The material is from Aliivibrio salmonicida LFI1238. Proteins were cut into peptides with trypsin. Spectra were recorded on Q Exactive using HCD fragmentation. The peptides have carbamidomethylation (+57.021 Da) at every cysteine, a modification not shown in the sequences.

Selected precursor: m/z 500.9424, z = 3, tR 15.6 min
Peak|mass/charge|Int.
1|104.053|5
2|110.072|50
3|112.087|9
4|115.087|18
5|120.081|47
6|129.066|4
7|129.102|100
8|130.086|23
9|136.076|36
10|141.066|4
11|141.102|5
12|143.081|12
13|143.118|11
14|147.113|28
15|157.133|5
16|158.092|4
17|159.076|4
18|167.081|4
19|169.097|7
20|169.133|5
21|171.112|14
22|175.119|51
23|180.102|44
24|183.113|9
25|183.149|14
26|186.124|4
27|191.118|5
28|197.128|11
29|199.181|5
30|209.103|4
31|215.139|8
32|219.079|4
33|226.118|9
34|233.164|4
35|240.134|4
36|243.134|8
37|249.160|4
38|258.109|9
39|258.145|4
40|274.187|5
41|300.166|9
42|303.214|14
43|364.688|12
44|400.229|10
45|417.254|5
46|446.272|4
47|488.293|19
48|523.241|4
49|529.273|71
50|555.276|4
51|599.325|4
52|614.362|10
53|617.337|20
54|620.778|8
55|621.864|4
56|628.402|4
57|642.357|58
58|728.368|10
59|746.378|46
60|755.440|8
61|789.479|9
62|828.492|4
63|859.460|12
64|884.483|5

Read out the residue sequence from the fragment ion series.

The precursor sits at m/z 500.9424 with charge 3+, so the neutral mass is 1499.805 Da.

y-ion series, C-terminus onward, starting at 19.018 (water plus a proton):
y1 175.119: +156.101 = R
y2 303.214: +128.095 = K
y3 417.254: +114.040 = N
y4 488.293: +71.039 = A
y5 617.337: +129.044 = a mass that would fit E
y6 746.378: +129.041 = E
y7 859.460: +113.082 = L/I
MH+ - last y ion: 641.35 = residues not identified by this step

Series: b; read from: N-terminus; start: a proton (1.007):
b? 400.229: +399.222 = residues not identified by this step
b? 529.273: +129.044 = E
b? 642.357: +113.084 = L/I
b? 755.440: +113.083 = L/I
b? 884.483: +129.043 = E

Putting the steps together: [399.222]ELLE[129.044]ANKR. This is not a full sequence. I and L are not distinguished.

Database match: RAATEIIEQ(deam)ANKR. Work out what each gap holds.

399.222: RAAT, 399.223 by calculation
129.044: Q(deam), 129.043 by calculation
The whole peptide comes to 1499.806 Da, against 1499.805 measured.

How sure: 0.99
Fragment annotation:
529.27  b5
642.36  b6
175.12  y1
746.38  y6
617.34  y5
488.29  y4
303.21  y2
859.46  y7
364.69  y6-18^2+
400.23  b4
614.36  a6
728.37  y6-18
112.09  immonium R-17
755.44  b7
884.48  b8
417.25  y3
158.09  y1-17